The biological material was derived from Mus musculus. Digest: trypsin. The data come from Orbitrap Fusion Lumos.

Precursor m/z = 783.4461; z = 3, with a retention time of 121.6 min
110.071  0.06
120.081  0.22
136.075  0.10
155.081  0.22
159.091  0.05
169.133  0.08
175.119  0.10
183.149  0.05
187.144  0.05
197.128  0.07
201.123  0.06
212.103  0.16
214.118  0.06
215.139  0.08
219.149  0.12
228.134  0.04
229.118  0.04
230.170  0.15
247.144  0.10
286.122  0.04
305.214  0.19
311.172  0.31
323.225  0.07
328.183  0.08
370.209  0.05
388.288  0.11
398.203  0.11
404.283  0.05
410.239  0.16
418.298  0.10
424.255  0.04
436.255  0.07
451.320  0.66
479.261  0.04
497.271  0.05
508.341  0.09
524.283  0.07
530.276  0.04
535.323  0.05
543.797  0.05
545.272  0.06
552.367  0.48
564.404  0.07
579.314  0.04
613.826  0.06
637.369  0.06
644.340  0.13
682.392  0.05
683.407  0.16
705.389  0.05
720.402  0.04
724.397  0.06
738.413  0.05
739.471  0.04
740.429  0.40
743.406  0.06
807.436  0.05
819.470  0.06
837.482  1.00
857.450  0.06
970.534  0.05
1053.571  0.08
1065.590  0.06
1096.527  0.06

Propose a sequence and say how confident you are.
VFSPNVVNLTLVDLPGMTK(+304.21), almost certain

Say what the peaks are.
120.081 imm(F), 155.081 int PG, 187.144 int LT-CO, 197.128 int LT-H2O, 201.123 int DL-CO, 212.103 int PN, 214.118 int NV, 215.139 int LT, 219.149 a2, 228.134 int NL, 229.118 int DL, 247.144 b2, 286.122 int PGM, 305.214 tag ion, 311.172 int PNV, 398.203 int SPNV, 410.239 y5-H2O 2+, 451.320 y1, 524.283 int PNVVN, 545.272 b5, 552.367 y2, 637.369 int PNVVNL, 644.340 b6, 683.407 y3, 740.429 y4, 743.406 b7, 819.470 y5-H2O, 837.482 y5, 857.450 b8, 970.534 b9, 1053.571 b10-H2O, 1065.590 y7

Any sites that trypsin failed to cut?
There are none.

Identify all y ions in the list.
y1, y2, y3, y4, y5 and y7.